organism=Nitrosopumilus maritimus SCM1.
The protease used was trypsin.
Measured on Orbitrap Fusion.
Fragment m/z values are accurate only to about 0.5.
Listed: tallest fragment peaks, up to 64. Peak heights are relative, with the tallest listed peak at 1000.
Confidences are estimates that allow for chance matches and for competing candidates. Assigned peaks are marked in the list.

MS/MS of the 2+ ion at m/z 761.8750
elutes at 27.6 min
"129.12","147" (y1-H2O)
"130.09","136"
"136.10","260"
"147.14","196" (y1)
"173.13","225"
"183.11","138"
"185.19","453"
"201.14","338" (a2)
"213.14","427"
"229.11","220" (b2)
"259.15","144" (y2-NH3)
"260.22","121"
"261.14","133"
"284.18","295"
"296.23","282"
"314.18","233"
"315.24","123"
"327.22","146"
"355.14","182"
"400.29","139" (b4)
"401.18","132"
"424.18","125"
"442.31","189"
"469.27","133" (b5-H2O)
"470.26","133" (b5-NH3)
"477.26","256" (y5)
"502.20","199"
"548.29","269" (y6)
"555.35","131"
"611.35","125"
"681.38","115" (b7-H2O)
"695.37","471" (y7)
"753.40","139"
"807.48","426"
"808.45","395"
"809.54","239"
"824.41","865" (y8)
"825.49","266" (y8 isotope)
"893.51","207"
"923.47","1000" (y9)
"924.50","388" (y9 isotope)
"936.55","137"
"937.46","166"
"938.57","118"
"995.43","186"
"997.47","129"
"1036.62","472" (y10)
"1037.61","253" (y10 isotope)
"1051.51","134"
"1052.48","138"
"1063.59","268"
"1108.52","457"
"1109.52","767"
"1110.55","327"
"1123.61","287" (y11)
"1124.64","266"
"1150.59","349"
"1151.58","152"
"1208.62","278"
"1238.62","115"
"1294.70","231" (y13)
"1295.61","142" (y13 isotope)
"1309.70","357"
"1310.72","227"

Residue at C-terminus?
Residue: lysine (K).

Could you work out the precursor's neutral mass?
First m/z − 1.00728, then × 2: 1521.735 Da.

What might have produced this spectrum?
LDGNSLVEFAGSGEK [high]

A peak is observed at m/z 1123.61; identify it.
The identity of the m/z 1123.61 peak is y11: the last 11 residues (SLVEFAGSGEK), charge 1+.

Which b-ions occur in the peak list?
b2 and b4.

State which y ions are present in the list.
y1, y5, y6, y7, y8, y9, y10, y11 and y13.

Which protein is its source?
Homoserine kinase (thrB, A9A532), residues 113 to 127.